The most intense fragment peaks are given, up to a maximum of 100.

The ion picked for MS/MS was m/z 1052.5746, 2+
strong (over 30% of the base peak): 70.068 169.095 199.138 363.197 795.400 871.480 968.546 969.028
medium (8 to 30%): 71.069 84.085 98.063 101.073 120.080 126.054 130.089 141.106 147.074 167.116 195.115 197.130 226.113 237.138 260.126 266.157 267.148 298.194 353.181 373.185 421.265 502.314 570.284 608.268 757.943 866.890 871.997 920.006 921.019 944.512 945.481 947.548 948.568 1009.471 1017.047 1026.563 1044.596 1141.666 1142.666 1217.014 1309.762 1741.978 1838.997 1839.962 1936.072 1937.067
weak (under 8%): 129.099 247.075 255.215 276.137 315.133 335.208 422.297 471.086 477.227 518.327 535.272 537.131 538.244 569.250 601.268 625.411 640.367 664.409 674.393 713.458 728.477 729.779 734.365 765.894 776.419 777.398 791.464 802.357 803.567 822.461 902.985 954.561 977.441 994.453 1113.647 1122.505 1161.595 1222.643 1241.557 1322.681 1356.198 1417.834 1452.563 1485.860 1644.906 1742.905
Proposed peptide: APPPPPILLEQGVPQFFEK
Confidence: 0.90
Chemical formula: C102H154N22O26
Mass error: -2.8 ppm
Bonds covered: 7 of 18
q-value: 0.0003
Protein match: Uncharacterized protein LOC102654965 (102654965, A0A7M7IKL3)
Protein's organism: Apis mellifera
Residues whose order the peaks leave open: P6-V13, P14-Q15, F16-K19
Annotated peaks: 968.546 = y(17)(2+), 795.400 = y(6), 169.095 = b(2), 70.068 = imm P, 363.197 = b(4), 871.480 = y(15)(2+), 373.185 = int(PQF), 1017.047 = y(18)(2+), 1309.762 = b(13), 120.080 = imm F, 1937.067 = y(17) isotope, 1838.997 = y(16), 266.157 = b(3), 1741.978 = y(15), 130.089 = y(1)-NH3, 570.284 = y(4), 1936.072 = y(17), 920.006 = y(16)(2+), 141.106 = a(2), 71.069 = imm P isotope, 101.073 = imm Q, 129.099 = y(1)-H2O, 335.208 = a(4), 518.327 = int(PPPIL), 777.398 = y(6)-H2O, 315.133 = int(EQG), 765.894 = y(13)-NH3(2+), 1644.906 = y(14)

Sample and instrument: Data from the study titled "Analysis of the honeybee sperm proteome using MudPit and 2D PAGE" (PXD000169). The material is from Apis mellifera. Conditions of this sample: material: sperm; time: adult male, 2-3 weeks after emergence; method: MudPIT, strong cation exchange then C18, Agilent QTOF. The enzyme used for digestion was trypsin.